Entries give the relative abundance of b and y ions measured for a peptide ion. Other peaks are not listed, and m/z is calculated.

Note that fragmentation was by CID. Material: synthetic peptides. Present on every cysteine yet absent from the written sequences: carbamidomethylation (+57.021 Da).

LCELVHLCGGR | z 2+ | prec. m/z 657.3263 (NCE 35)
232.140;1% = y2,
274.122;11% = b2,
281.642;1% = y5²⁺,
289.162;6% = y3,
350.171;2% = y6²⁺,
403.165;24% = b3,
433.234;1% = b7²⁺,
449.193;29% = y4,
456.248;4% = y8²⁺,
513.249;1% = b8²⁺,
516.249;19% = b4,
520.769;14% = y9²⁺,
562.277;35% = y5,
570.270;5% = b10²⁺,
600.784;33% = y10²⁺,
615.317;15% = b5,
699.336;100% = y6,
752.376;19% = b6,
798.404;39% = y7,
865.460;18% = b7,
911.488;20% = y8,
1025.491;7% = b8,
1040.531;24% = y9,
1082.512;2% = b9,
1139.534;3% = b10,
1200.561;1% = y10

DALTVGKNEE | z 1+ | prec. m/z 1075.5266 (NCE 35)
300.155;1% = b3,
391.146;4% = y3,
401.203;5% = b4,
500.271;11% = b5,
519.241;19% = y4,
557.293;9% = b6,
576.262;100% = y5,
675.331;44% = y6,
685.388;9% = b7,
776.378;51% = y7,
799.431;49% = b8,
889.463;24% = y8,
928.473;94% = b9,
960.500;85% = y9

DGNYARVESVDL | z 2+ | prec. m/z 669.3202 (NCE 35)
247.129;36% = y2,
287.099;4% = b3,
339.154;1% = b6²⁺,
346.197;4% = y3,
409.224;1% = y7²⁺,
433.229;15% = y4,
444.743;1% = y8²⁺,
450.162;6% = b4,
453.209;1% = b8²⁺,
496.725;10% = b9²⁺,
521.199;4% = b5,
526.275;1% = y9²⁺,
546.259;25% = b10²⁺,
562.272;9% = y5,
583.296;2% = y10²⁺,
603.773;100% = b11²⁺,
611.807;1% = y11²⁺,
661.340;4% = y6,
677.300;8% = b6,
776.369;17% = b7,
817.441;8% = y7,
888.479;16% = y8,
905.411;60% = b8,
992.443;15% = b9,
1051.542;4% = y9,
1091.512;88% = b10,
1165.585;1% = y10,
1206.539;6% = b11

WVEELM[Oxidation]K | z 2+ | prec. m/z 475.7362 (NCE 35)
147.113;2% = y1,
268.641;1% = y4²⁺,
286.155;24% = b2,
294.148;3% = y2,
333.162;1% = y5²⁺,
382.697;1% = y6²⁺,
407.232;4% = y3,
415.198;3% = b3,
536.275;8% = y4,
544.240;1% = b4,
657.324;1% = b5,
665.317;100% = y5,
764.386;11% = y6,
804.360;2% = b6

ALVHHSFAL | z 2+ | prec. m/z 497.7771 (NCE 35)
185.128;4% = b2,
203.139;8% = y2,
211.132;1% = b4²⁺,
279.661;1% = b5²⁺,
284.197;1% = b3,
323.177;1% = b6²⁺,
350.207;1% = y3,
356.182;1% = y6²⁺,
396.711;26% = b7²⁺,
405.716;13% = y7²⁺,
421.256;3% = b4,
432.230;100% = b8²⁺,
437.239;1% = y4,
462.259;3% = y8²⁺,
558.315;4% = b5,
574.298;4% = y5,
645.347;5% = b6,
711.357;8% = y6,
792.415;13% = b7,
810.426;9% = y7,
863.452;9% = b8,
923.510;1% = y8

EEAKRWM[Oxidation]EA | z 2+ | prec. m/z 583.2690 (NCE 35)
219.098;2% = y2,
259.092;5% = b2,
330.130;2% = b3,
354.660;1% = y5²⁺,
366.133;4% = y3,
400.706;1% = b6²⁺,
418.708;10% = y6²⁺,
454.226;100% = y7²⁺,
458.225;1% = b4,
474.224;8% = b7²⁺,
518.748;31% = y8²⁺,
538.745;37% = b8²⁺,
552.212;95% = y4,
614.326;9% = b5,
708.313;23% = y5,
800.405;5% = b6,
836.408;11% = y6,
907.445;13% = y7,
947.440;3% = b7,
1036.488;1% = y8

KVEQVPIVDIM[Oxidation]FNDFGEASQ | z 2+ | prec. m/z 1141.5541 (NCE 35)
357.213;5% = b3,
434.188;1% = y4,
485.272;4% = b4,
491.210;7% = y5,
561.332;1% = b10²⁺,
584.340;76% = b5,
638.278;15% = y6,
681.393;2% = b6,
708.384;1% = b12²⁺,
753.305;11% = y7,
765.405;5% = b13²⁺,
794.477;38% = b7,
822.919;3% = b14²⁺,
867.348;13% = y8,
893.545;100% = b8,
896.453;6% = b15²⁺,
924.964;5% = b16²⁺,
989.485;16% = b17²⁺,
1008.572;33% = b9,
1014.416;23% = y9,
1068.520;51% = b19²⁺,
1121.656;50% = b10,
1161.452;16% = y10,
1268.692;34% = b11,
1274.536;15% = y11,
1389.563;30% = y12,
1415.760;23% = b12,
1488.631;17% = y13,
1529.803;13% = b13,
1601.715;2% = y14,
1644.830;13% = b14,
1698.768;79% = y15,
1791.899;15% = b15,
1797.836;6% = y16,
1848.920;2% = b16,
1925.895;2% = y17,
1977.963;4% = b17

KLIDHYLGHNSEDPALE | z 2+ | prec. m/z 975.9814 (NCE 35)
332.182;1% = y3,
355.270;1% = b3,
429.234;41% = y4,
470.297;13% = b4,
506.223;1% = y9²⁺,
534.733;1% = y10²⁺,
539.296;1% = b9²⁺,
544.261;3% = y5,
591.275;1% = y11²⁺,
596.317;1% = b10²⁺,
607.356;3% = b5,
672.807;2% = y12²⁺,
673.304;1% = y6,
704.354;1% = b12²⁺,
741.336;1% = y13²⁺,
760.336;2% = y7,
761.868;17% = b13²⁺,
770.420;7% = b6,
810.394;4% = b14²⁺,
845.913;15% = b15²⁺,
855.392;4% = y15²⁺,
874.379;3% = y8,
883.504;15% = b7,
902.455;100% = b16²⁺,
911.934;5% = y16²⁺,
940.525;8% = b8,
1011.438;2% = y9,
1068.459;11% = y10,
1077.584;8% = b9,
1181.543;7% = y11,
1191.627;6% = b10,
1278.659;2% = b11,
1344.607;4% = y12,
1407.702;9% = b12,
1481.666;17% = y13,
1522.729;65% = b13,
1596.693;2% = y14,
1690.818;1% = b15,
1709.777;1% = y15

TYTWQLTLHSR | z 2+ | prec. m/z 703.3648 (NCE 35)
262.151;15% = y2,
265.118;8% = b2,
366.166;15% = b3,
399.210;38% = y3,
512.294;43% = y4,
520.785;31% = y8²⁺,
552.245;4% = b4,
571.309;100% = y9²⁺,
613.342;82% = y5,
616.309;3% = b10²⁺,
652.841;23% = y10²⁺,
680.304;39% = b5,
726.426;67% = y6,
793.388;6% = b6,
854.484;69% = y7,
894.436;4% = b7,
1007.520;1% = b8,
1040.564;29% = y8,
1141.611;25% = y9,
1144.579;19% = b9,
1231.611;8% = b10

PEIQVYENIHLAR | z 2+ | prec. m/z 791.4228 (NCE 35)
227.103;6% = b2,
246.156;4% = y2,
340.187;12% = b3,
359.240;10% = y3,
362.217;1% = y6²⁺,
468.245;17% = b4,
496.299;29% = y4,
508.270;1% = y8²⁺,
557.804;3% = y9²⁺,
567.314;20% = b5,
609.383;7% = y5,
621.833;4% = y10²⁺,
678.375;46% = y11²⁺,
704.367;3% = b12²⁺,
723.426;20% = y6,
730.377;10% = b6,
742.896;8% = y12²⁺,
852.469;29% = y7,
859.420;7% = b7,
973.463;4% = b8,
1015.532;100% = y8,
1086.547;15% = b9,
1114.600;45% = y9,
1223.605;15% = b10,
1242.659;26% = y10,
1336.690;12% = b11,
1355.743;9% = y11,
1407.727;8% = b12,
1484.786;1% = y12

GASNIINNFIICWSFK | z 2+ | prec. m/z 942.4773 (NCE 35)
294.181;1% = y2,
330.141;2% = b4,
381.213;1% = y3,
443.225;100% = b5,
550.784;1% = y8²⁺,
556.309;3% = b6,
567.293;2% = y4,
670.352;27% = b7,
721.368;2% = y11²⁺,
727.323;2% = y5,
784.395;5% = b8,
834.932;3% = y13²⁺,
840.407;2% = y6,
878.448;17% = y14²⁺,
913.967;30% = y15²⁺,
931.463;3% = b9,
953.491;1% = y7,
1044.547;1% = b10,
1157.631;1% = b11,
1214.603;7% = y9,
1317.662;3% = b12,
1328.646;6% = y10,
1441.730;44% = y11,
1554.814;2% = y12,
1737.842;8% = b15,
1755.889;1% = y14

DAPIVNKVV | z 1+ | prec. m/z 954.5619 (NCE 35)
284.124;1% = b3,
345.250;1% = y3,
397.208;4% = b4,
459.293;6% = y4,
496.277;12% = b5,
558.361;5% = y5,
610.320;7% = b6,
671.445;1% = y6,
738.414;11% = b7,
768.498;20% = y7,
837.483;100% = b8,
839.535;26% = y8

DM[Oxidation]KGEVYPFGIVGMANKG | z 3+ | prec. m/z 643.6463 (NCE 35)
195.111;1% = y4²⁺,
196.086;1% = b3²⁺,
204.134;2% = y2,
224.597;1% = b4²⁺,
263.070;1% = b2,
289.118;1% = b5²⁺,
289.142;1% = y6²⁺,
318.177;5% = y3,
338.676;9% = y7²⁺,
389.214;9% = y4,
391.165;2% = b3,
395.218;4% = y8²⁺,
420.184;14% = b7²⁺,
448.186;2% = b4,
468.710;8% = b8²⁺,
497.263;5% = y10²⁺,
520.255;18% = y5,
542.244;25% = b9²⁺,
545.789;37% = y11²⁺,
570.755;21% = b10²⁺,
577.229;72% = b5,
577.276;72% = y6,
627.297;99% = b11²⁺,
627.321;99% = y12²⁺,
676.345;100% = y7,
676.831;100% = b12²⁺,
676.855;100% = y13²⁺,
705.342;33% = b13²⁺,
741.376;5% = y14²⁺,
770.862;18% = b14²⁺,
789.429;9% = y8,
806.381;27% = b15²⁺,
839.360;38% = b7,
846.450;13% = y9,
863.402;35% = b16²⁺,
907.452;2% = y17²⁺,
927.450;4% = b17²⁺,
936.413;3% = b8,
993.519;3% = y10,
1083.482;5% = b9,
1090.571;6% = y11,
1140.503;3% = b10,
1253.587;3% = b11,
1253.635;3% = y12,
1409.677;1% = b13